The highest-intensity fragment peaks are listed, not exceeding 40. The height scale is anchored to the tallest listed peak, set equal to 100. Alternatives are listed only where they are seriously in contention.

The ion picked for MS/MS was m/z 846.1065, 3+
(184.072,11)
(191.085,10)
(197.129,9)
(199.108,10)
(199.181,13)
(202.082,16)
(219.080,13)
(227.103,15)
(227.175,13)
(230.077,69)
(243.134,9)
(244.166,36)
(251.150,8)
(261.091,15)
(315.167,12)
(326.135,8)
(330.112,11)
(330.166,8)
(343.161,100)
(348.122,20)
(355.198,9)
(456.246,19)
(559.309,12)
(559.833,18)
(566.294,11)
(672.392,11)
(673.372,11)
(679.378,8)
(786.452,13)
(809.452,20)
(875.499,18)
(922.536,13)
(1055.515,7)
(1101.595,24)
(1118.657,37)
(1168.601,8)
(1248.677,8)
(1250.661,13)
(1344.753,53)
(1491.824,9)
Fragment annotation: 191.085 is internal SM-CO, 197.129 is internal PV, 199.108 is internal PE-CO, 199.181 is internal II-CO, 202.082 is a2, 219.080 is internal SM, 227.103 is internal PE, 227.175 is internal II, 230.077 is b2, 243.134 is internal LE, 244.166 is y2, 251.150 is internal IH, 261.091 is internal ME, 315.167 is a3, 326.135 is b3-NH3, 330.112 is internal ESM-H2O, 330.166 is internal LES, 343.161 is b3, 348.122 is internal ESM, 355.198 is y3-H2O, 456.246 is b4, 559.309 is y5, 559.833 is y10++, 672.392 is y6, 673.372 is internal PEPVIH, 809.452 is y7, 922.536 is y8, 1118.657 is y10, 1344.753 is y12, 1491.824 is y13
Peptide: NDIILESMEFPEPVIHLSVEPK
Probability: 0.99
Formula: C115H182N26O36S
Error: +1.8 ppm
Share of listed intensity explained: 83%
Bonds covered: 11 of 21
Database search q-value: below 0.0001
Observed mass: 2535.298 Da
Order not fixed by the main ion series: N1-D2, L5-E9, P11-E12, P13-V14, S18-E20, P21-K22

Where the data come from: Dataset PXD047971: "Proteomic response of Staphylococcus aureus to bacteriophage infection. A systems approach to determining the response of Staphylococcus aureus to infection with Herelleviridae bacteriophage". Organism: Staphylococcus aureus. Conditions of this sample: strain: SA191REV (sequence type 239); material: cells; medium: LB. Peptides were generated by digestion with trypsin. Run on Q Exactive HF.